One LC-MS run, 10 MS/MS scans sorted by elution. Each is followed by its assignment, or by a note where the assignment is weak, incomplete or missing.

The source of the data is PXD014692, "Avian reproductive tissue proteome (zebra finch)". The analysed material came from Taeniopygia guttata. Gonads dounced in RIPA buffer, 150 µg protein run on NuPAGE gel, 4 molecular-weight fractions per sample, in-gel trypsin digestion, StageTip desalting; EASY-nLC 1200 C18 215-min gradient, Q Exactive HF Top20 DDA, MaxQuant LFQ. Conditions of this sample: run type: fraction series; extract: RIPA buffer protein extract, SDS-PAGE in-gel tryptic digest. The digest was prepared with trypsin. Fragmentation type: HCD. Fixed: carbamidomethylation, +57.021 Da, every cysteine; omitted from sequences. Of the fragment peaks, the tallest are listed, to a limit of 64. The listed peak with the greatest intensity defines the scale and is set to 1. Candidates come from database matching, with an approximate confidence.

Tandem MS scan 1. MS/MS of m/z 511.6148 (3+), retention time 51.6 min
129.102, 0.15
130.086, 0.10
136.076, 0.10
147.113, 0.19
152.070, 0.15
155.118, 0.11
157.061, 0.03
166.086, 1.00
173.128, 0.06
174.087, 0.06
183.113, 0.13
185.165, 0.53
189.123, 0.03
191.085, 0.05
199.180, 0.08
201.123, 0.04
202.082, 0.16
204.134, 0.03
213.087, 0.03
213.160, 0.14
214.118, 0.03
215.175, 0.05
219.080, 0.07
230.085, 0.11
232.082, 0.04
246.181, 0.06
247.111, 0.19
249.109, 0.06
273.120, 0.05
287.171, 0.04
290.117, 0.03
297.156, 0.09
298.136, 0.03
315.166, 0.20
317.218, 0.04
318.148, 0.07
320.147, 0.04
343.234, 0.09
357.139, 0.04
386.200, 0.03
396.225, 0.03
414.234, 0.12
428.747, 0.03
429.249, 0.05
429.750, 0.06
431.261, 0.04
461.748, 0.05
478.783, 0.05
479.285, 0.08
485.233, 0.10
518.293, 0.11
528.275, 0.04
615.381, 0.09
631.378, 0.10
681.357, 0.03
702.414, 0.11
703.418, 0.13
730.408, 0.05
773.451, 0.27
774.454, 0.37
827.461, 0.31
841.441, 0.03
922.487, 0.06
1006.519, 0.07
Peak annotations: no ion series assigned
Leading candidate: not identified

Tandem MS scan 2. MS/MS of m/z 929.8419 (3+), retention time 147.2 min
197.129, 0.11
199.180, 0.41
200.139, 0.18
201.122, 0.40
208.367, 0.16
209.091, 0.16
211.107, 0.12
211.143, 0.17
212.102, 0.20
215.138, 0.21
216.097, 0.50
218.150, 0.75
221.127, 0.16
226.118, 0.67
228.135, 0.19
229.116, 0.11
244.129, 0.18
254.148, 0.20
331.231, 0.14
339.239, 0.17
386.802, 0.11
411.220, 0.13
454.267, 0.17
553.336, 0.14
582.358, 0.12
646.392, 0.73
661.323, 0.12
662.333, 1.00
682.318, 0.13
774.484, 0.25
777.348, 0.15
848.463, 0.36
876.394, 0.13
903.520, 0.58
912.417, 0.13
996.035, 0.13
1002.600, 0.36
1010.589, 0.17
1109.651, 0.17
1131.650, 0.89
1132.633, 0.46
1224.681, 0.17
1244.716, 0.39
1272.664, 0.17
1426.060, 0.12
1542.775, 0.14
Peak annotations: [(218.150, "y2+ +AK"), (331.231, "y3+ +I"), (646.392, "y6+ +PFA"), (774.484, "y7+ +K"), (903.520, "y8+ +E"), (1002.600, "y9+ +V"), (1131.650, "y10+ +E"), (1244.716, "y11+ +I"), (996.035, "y18++"), (848.463, "y23+++"), (244.129, "b2+ +DK"), (454.267, "b4+ +PL"), (582.358, "b5+ +K"), (1010.589, "b9+"), (1109.651, "b10+ +V"), (1224.681, "b11+ +D"), (1542.775, "b14+ +CGT"), (200.139, "y2-H2O+"), (201.122, "y2-NH3+"), (226.118, "b2-H2O+"), (197.129, "internal TI-H2O"), (211.107, "internal EV-H2O"), (211.143, "internal PL"), (215.138, "internal TI"), (229.116, "internal EV"), (339.239, "internal KPL"), (553.336, "internal PLKDV")]
Leading candidate: DKPLKDVTIVDCGTIEVEKPFAIAK via the M+1 peak
ID confidence: 99%

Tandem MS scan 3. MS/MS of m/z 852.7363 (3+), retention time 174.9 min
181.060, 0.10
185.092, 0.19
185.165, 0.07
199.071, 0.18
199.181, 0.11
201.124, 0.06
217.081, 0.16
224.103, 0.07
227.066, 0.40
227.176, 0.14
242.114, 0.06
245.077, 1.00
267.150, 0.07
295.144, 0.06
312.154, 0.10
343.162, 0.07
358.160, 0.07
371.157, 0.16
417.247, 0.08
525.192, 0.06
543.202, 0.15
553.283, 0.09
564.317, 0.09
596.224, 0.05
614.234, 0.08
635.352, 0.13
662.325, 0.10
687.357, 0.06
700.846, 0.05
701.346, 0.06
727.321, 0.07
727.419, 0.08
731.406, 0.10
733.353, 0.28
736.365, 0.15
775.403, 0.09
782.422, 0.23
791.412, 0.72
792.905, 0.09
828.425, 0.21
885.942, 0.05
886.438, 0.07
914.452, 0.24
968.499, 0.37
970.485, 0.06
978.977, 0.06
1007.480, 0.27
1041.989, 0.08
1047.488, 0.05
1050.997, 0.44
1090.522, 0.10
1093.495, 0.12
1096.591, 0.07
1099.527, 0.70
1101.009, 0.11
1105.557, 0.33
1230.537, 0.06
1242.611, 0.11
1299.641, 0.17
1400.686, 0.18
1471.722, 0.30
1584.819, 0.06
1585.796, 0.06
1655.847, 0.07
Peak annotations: [(417.247, "y3+ +LER"), (564.317, "y4+ +F"), (635.352, "y5+ +A"), (782.422, "y6+ +F"), (968.499, "y7+ +W"), (1105.557, "y8+ +H"), (553.283, "y8++"), (1242.611, "y9+ +H"), (1299.641, "y10+ +G"), (1400.686, "y11+ +T"), (700.846, "y11++"), (1471.722, "y12+ +A"), (736.365, "y12++"), (1584.819, "y13+ +I"), (792.905, "y13++"), (1655.847, "y14+ +A"), (828.425, "y14++"), (885.942, "y15++ +D"), (914.452, "y16++ +G"), (978.977, "y17++ +E"), (1007.480, "y18++ +G"), (1050.997, "y19++ +S"), (1099.527, "y20++ +P"), (733.353, "y20+++"), (245.077, "b2+ +ED"), (358.160, "b3+ +I"), (1041.989, "y19-H2O++"), (1090.522, "y20-H2O++"), (227.066, "b2-H2O+"), (217.081, "a2+"), (185.092, "internal PS"), (224.103, "internal PSG-H2O"), (242.114, "internal PSG"), (371.157, "internal PSGE"), (543.202, "internal PSGEGD"), (701.346, "y11++ iso1"), (886.438, "y15++ iso1")]
Leading candidate: EDIPSGEGDAIATGHHWFAFLER via the M+1 peak
ID confidence: 99%

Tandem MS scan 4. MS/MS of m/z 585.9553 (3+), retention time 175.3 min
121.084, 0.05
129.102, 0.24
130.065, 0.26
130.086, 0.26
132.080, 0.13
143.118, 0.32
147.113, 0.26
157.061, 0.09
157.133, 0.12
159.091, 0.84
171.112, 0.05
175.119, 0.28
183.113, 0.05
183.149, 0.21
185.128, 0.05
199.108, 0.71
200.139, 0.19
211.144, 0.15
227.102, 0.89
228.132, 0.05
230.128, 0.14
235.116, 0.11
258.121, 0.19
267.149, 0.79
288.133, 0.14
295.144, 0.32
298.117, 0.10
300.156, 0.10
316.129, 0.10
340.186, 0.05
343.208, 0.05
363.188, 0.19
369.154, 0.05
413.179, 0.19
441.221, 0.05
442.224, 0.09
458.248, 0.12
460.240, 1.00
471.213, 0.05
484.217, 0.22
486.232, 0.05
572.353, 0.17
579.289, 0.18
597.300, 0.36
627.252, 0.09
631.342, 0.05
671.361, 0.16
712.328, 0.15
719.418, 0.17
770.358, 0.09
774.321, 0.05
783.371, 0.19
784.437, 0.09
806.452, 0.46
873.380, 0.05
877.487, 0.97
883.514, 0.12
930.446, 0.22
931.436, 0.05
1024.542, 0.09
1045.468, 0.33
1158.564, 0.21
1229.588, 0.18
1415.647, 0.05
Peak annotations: [(147.113, "y1+ +K"), (363.188, "y3+ +SE"), (460.240, "y4+ +P"), (783.371, "y6+ +WH"), (930.446, "y7+ +F"), (1045.468, "y8+ +D"), (1229.588, "y10+ +AL"), (1415.647, "y11+ +W"), (211.144, "b2+ +IP"), (340.186, "b3+ +E"), (597.300, "b5+ +WA"), (1158.564, "b9+"), (129.102, "y1-H2O+"), (130.086, "y1-NH3+"), (442.224, "y4-H2O+"), (579.289, "b5-H2O+"), (183.149, "a2+"), (300.156, "internal ALD"), (413.179, "internal PEW"), (471.213, "internal FWH"), (484.217, "internal PEWA"), (486.232, "internal WALD"), (712.328, "internal PEWALD"), (159.091, "imm(W)")]
Leading candidate: IPEWALDFWHPSEK via the M+1 peak
ID confidence: 99%

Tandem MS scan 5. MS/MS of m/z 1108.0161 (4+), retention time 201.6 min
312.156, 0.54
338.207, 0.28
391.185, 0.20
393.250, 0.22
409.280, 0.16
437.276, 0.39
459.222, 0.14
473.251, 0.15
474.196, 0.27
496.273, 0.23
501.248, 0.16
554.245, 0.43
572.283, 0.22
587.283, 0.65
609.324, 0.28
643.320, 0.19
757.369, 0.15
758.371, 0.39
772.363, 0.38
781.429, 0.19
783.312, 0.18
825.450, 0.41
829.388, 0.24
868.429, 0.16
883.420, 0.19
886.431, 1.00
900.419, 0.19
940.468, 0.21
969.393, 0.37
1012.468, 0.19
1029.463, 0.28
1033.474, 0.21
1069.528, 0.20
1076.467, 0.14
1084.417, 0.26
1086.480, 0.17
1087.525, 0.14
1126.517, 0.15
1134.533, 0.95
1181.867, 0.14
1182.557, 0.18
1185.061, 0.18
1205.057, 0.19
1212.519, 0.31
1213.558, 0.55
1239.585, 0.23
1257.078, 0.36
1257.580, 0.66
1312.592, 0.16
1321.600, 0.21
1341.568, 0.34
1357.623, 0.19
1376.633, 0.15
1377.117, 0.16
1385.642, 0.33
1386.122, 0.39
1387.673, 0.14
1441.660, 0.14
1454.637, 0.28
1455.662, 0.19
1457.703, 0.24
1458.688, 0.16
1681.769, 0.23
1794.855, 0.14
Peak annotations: [(391.185, "y3+ +DEK"), (554.245, "y4+ +Y"), (783.312, "y6+ +ND"), (969.393, "y7+ +W"), (1084.417, "y8+ +D"), (1212.519, "y9+ +K"), (1341.568, "y10+ +E"), (1454.637, "y11+ +L"), (1681.769, "y13+ +NL"), (1794.855, "y14+ +I"), (1012.468, "y16++ +ND"), (1134.533, "y18++ +PF"), (1185.061, "y19++ +T"), (1213.558, "y20++ +G"), (1257.078, "y21++ +S"), (1321.600, "y22++ +E"), (1385.642, "y24++ +GA"), (1376.633, "y37+++"), (496.273, "b5+"), (758.371, "b7+ +DF"), (886.431, "b8+ +Q"), (1239.585, "b12+"), (1457.703, "b14+ +FA"), (1205.057, "y20-NH3++"), (1312.592, "y22-H2O++"), (1377.117, "y24-NH3++"), (868.429, "b8-H2O+"), (312.156, "internal PVD"), (459.222, "internal PVDF"), (474.196, "internal PFND"), (501.248, "internal FQPQ"), (572.283, "internal PQAGFA"), (587.283, "internal PVDFQ"), (1257.580, "y21++ iso1")]
Leading candidate: GLEPVDFQPQAGFAAEGAESGTPFNDINLLEKDWNDYDEK via the M+2 peak
ID confidence: 95%

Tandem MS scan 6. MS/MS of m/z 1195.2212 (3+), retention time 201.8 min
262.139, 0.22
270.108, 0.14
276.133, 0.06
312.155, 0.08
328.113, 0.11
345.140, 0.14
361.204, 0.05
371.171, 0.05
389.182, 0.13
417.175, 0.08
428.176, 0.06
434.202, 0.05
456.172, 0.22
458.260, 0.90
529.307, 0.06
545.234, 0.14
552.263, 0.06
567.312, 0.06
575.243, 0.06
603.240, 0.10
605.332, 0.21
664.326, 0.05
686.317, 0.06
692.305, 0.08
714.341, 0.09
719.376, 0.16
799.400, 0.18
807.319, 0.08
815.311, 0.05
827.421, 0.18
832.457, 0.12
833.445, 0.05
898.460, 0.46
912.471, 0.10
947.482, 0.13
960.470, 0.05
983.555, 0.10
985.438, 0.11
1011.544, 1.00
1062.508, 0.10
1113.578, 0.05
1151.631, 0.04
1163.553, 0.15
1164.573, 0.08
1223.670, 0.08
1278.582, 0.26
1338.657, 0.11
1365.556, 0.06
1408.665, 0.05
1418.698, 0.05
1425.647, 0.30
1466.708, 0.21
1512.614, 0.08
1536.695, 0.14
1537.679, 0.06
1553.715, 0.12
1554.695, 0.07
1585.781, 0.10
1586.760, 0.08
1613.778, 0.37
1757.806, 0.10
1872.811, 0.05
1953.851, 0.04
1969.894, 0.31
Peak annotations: [(262.139, "y2+ +DK"), (361.204, "y3+ +V"), (458.260, "y4+ +P"), (605.332, "y5+ +F"), (719.376, "y6+ +N"), (832.457, "y7+ +L"), (947.482, "y8+ +D"), (1062.508, "y9+ +D"), (1163.553, "y10+ +T"), (1278.582, "y11+ +D"), (1425.647, "y12+ +F"), (1553.715, "y13+ +Q"), (1757.806, "y15+ +GF"), (1872.811, "y16+ +D"), (1969.894, "y17+ +P"), (985.438, "y17++"), (714.341, "b6+"), (827.421, "b7+ +L"), (898.460, "b8+ +A"), (1011.544, "b9+ +L"), (1338.657, "b12+ +PDD"), (1466.708, "b13+ +Q"), (1613.778, "b14+ +F"), (1536.695, "y13-NH3+"), (1554.695, "b27-NH3++"), (983.555, "a9+"), (1585.781, "a14+"), (270.108, "internal PDG"), (276.133, "internal QF"), (312.155, "internal PVD"), (328.113, "internal PDD"), (417.175, "internal FPDG"), (456.172, "internal PDDQ"), (545.234, "internal PDGFQ"), (603.240, "internal PDDQF"), (692.305, "internal PDGFQF")]
Leading candidate: VLGFCHLALPDDQFPDGFQFDTDDLNFPVDK via the M+1 peak
ID confidence: 99%

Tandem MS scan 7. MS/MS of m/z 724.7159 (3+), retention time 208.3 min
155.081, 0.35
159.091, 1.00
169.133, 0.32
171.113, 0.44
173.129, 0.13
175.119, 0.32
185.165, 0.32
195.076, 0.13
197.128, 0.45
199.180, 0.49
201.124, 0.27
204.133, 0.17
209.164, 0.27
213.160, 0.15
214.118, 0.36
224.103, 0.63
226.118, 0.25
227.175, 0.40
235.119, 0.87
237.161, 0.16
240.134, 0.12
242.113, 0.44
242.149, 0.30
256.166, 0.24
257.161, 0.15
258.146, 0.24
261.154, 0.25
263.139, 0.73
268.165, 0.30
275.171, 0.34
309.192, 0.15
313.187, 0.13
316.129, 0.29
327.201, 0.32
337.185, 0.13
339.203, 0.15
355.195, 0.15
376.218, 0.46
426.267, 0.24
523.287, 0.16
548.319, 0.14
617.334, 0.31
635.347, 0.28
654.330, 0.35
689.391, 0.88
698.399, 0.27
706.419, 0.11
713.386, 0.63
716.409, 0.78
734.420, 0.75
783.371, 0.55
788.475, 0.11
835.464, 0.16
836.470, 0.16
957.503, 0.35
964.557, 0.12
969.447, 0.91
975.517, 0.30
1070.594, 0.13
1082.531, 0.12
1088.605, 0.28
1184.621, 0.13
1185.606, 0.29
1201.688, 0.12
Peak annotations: [(275.171, "y2+ +QK"), (376.218, "y3+ +T"), (523.287, "y4+ +F"), (654.330, "y5+ +M"), (783.371, "y6+ +E"), (969.447, "y7+ +W"), (1082.531, "y8+ +L"), (235.119, "b2+ +HP"), (548.319, "b5+ +TLV"), (635.347, "b6+ +S"), (734.420, "b7+ +V"), (975.517, "b10+ +PGS"), (1088.605, "b11+ +L"), (1201.688, "b12+ +L"), (257.161, "y2-H2O+"), (258.146, "y2-NH3+"), (617.334, "b6-H2O+"), (716.409, "b7-H2O+"), (957.503, "b10-H2O+"), (1070.594, "b11-H2O+"), (706.419, "a7+"), (155.081, "internal PG"), (169.133, "internal VP-CO"), (173.129, "internal SL-CO"), (185.165, "internal LV-CO"), (197.128, "internal VP"), (199.180, "internal LL-CO"), (201.124, "internal SL"), (213.160, "internal LV"), (224.103, "internal PGS-H2O"), (227.175, "internal LL"), (242.113, "internal PGS"), (316.129, "internal WE"), (355.195, "internal PGSL"), (159.091, "imm(W)")]
Leading candidate: HPTLVSVPGSLLWEMFTQK via the M+2 peak
ID confidence: 99%

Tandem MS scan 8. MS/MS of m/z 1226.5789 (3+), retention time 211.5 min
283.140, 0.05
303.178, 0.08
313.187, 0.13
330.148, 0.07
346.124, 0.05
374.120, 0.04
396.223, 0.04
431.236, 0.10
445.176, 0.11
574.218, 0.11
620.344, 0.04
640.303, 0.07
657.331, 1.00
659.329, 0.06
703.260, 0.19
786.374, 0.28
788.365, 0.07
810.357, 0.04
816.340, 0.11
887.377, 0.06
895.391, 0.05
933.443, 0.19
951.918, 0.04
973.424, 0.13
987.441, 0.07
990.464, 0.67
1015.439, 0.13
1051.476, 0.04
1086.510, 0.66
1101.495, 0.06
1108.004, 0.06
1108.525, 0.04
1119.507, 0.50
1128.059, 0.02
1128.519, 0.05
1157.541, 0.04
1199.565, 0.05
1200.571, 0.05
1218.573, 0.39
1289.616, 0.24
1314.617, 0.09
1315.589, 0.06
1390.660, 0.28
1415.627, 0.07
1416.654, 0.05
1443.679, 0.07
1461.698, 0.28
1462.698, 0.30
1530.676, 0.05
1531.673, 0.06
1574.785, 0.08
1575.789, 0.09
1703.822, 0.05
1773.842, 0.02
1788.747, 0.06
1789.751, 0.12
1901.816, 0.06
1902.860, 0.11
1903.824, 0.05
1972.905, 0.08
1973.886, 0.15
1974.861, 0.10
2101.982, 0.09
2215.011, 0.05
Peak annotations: [(303.178, "y2+ +QR"), (431.236, "y3+ +Q"), (657.331, "y5+ +PE"), (786.374, "y6+ +E"), (933.443, "y7+ +F"), (990.464, "y8+ +G"), (1119.507, "y9+ +E"), (1218.573, "y10+ +V"), (1289.616, "y11+ +A"), (1390.660, "y12+ +T"), (1461.698, "y13+ +A"), (1574.785, "y14+ +L"), (346.124, "b3+ +SEE"), (810.357, "b7+"), (973.424, "b8+ +Y"), (1086.510, "b9+ +L"), (1530.676, "b13+"), (640.303, "y5-NH3+"), (1101.495, "y9-H2O+"), (1200.571, "y10-H2O+"), (1443.679, "y13-H2O+"), (330.148, "internal PMT"), (374.120, "internal DEE"), (445.176, "internal PMTD"), (574.218, "internal PMTDE"), (703.260, "internal PMTDEE"), (1462.698, "y13+ iso1"), (1531.673, "b13+ iso1"), (1575.789, "y14+ iso1")]
Leading candidate: SEELVDHYLPMTDEELAKLATAVEGFEPEQQR via the M+3 peak
ID confidence: 90%

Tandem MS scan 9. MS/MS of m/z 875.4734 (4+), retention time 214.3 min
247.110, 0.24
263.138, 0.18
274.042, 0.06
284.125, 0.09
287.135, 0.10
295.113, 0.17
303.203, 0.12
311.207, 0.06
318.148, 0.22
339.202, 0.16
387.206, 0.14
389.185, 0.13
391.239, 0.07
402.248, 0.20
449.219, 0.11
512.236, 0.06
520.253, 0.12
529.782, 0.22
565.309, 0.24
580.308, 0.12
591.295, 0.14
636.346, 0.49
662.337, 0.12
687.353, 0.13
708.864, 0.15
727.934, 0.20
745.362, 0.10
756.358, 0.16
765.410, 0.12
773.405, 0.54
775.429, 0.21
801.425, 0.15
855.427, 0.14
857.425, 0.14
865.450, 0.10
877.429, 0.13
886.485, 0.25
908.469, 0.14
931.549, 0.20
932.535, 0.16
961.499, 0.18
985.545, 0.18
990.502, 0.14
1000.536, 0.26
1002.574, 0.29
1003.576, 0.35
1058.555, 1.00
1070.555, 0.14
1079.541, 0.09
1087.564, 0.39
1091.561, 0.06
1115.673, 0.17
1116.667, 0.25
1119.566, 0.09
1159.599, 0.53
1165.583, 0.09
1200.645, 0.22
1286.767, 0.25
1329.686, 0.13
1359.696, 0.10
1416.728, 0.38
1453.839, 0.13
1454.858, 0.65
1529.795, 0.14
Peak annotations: [(402.248, "y3+ +NLR"), (565.309, "y4+ +Y"), (636.346, "y5+ +A"), (773.405, "y6+ +H"), (387.206, "y6++"), (1000.536, "y8+ +NL"), (1087.564, "y9+ +S"), (1200.645, "y10+ +L"), (1329.686, "y11+ +E"), (1416.728, "y12+ +S"), (708.864, "y12++"), (1529.795, "y13+ +L"), (765.410, "y13++"), (908.469, "y16++ +SQA"), (1079.541, "y19++ +DNL"), (886.485, "b9+"), (985.545, "b10+ +V"), (1070.555, "y9-NH3+"), (287.135, "internal SQA")]
Leading candidate: KVMAALSNAVKNLDNLSQALSELSNLHAYNLR via the M+1 peak
ID confidence: 85%

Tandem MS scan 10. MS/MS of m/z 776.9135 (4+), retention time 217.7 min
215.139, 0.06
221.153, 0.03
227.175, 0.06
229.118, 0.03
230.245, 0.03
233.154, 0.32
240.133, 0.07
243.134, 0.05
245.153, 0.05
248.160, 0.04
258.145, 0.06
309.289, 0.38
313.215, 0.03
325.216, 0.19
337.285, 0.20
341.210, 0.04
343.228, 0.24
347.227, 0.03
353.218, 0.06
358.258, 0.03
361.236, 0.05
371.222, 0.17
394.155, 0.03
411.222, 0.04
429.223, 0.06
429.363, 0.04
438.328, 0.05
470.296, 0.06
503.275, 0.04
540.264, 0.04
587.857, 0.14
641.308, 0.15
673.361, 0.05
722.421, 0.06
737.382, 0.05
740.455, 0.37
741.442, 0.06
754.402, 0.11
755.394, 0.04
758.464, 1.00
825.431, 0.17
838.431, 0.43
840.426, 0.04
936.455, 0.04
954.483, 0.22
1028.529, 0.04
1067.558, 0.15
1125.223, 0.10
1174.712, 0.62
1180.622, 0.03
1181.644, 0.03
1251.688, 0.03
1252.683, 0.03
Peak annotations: [(248.160, "y2+ +TK"), (411.222, "y3+ +Y"), (540.264, "y4+ +E"), (641.308, "y5+ +T"), (754.402, "y6+ +L"), (825.431, "y7+ +A"), (954.483, "y8+ +E"), (1067.558, "y9+ +I"), (1251.688, "y11+ +AL"), (258.145, "b3+ +AVS"), (371.222, "b4+ +L"), (470.296, "b5+ +V"), (936.455, "y8-H2O+"), (240.133, "b3-H2O+"), (353.218, "b4-H2O+"), (755.394, "b8-H2O+"), (1028.529, "b11-H2O+"), (1252.683, "y11+ iso1")]
Leading candidate: AVSLVTDSTATLLSQTTYALIEALTEYTK via the M+1 peak
ID confidence: 90%